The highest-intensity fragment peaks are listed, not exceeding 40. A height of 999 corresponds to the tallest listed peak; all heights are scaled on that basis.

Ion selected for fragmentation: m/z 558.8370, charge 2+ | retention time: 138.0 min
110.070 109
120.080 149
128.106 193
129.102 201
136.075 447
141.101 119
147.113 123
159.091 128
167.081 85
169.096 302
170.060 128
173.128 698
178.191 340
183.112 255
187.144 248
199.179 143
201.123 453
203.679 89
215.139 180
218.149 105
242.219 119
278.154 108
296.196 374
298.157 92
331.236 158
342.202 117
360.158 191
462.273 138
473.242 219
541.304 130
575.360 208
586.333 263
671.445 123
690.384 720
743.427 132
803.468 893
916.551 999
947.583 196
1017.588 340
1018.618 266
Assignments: [(147.11, "y1 +K"), (218.15, "y2 +A"), (331.24, "y3 +I"), (462.27, "y4 +M"), (575.36, "y5 +L"), (690.38, "y6 +D"), (803.47, "y7 +L"), (916.55, "y8 +L"), (201.12, "b2 +VT"), (129.10, "y1-H2O"), (183.11, "b2-H2O"), (296.20, "b3-H2O"), (173.13, "a2"), (187.14, "internal TL-CO"), (215.14, "internal TL"), (342.20, "internal LLD"), (360.16, "internal DLM"), (473.24, "internal LDLM")]
Possible peptides:
1) VTLLDLMIAK - very high
PTMs: none
Calculated monoisotopic mass: 1115.6624 Da
Backbone bonds with an ion: 8 of 9
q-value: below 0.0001
Source protein: Ataxin-10 (ATXN10, Q9UBB4)
Precursor neutral mass: 1115.659 Da
Order not fixed by the main ion series: V1-T2

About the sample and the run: Sample organism: Homo sapiens. Sample details: material: retinal pigment epithelium, organelle-enriched fraction; clinical group: early AMD (Minnesota Grading System stage 2). Digestion protease: trypsin. Note that the instrument was Orbitrap Fusion Lumos.